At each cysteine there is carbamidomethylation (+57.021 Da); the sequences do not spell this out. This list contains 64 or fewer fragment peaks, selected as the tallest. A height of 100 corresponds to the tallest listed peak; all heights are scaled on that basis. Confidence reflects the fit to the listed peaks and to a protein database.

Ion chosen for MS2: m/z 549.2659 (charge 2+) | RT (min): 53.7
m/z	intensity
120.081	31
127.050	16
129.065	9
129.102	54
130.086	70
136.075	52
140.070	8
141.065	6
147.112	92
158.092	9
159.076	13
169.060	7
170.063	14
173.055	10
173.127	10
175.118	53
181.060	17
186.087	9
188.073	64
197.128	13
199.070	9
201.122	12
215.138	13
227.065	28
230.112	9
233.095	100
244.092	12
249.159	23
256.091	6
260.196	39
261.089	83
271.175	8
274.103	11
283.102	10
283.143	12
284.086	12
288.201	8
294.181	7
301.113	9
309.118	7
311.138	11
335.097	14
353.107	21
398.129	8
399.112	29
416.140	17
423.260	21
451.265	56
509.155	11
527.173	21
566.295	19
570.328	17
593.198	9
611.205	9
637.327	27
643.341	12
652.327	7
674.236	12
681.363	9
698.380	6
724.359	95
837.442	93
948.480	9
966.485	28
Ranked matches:
1. MELSADYLR (0.99)
Modifications: none | Molecular formula: C47H76N12O16S | Intensity explained: 45% | Bond coverage: 8 of 8 | Protein: BolA-like protein 2 (Bola2, Q8BGS2) | Protein positions: 1-9 | Organism: Mus musculus | Neutral mass: 1096.517 Da | Order not fixed by the main ion series: none
Interpreted peaks: imm(Y) 136.075; int. SA-H2O 141.065; y1-NH3 158.092; int. SA 159.076; int. LS-CO 173.127; y1 175.118; int. LS 201.122; a2 233.095; int. SAD-H2O 256.091; b2 261.089; y2-NH3 271.175; int. SAD 274.103; y2 288.201; y3 451.265; y4 566.295; y5 637.327; y6 724.359; y7 837.442; y8-H2O 948.480; y8 966.485

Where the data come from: This sample is of Mus musculus origin. Sample details: material: male germ cells; fraction: fraction 1. enzyme=trypsin. MS instrument: Q Exactive HF | fragmentation: HCD.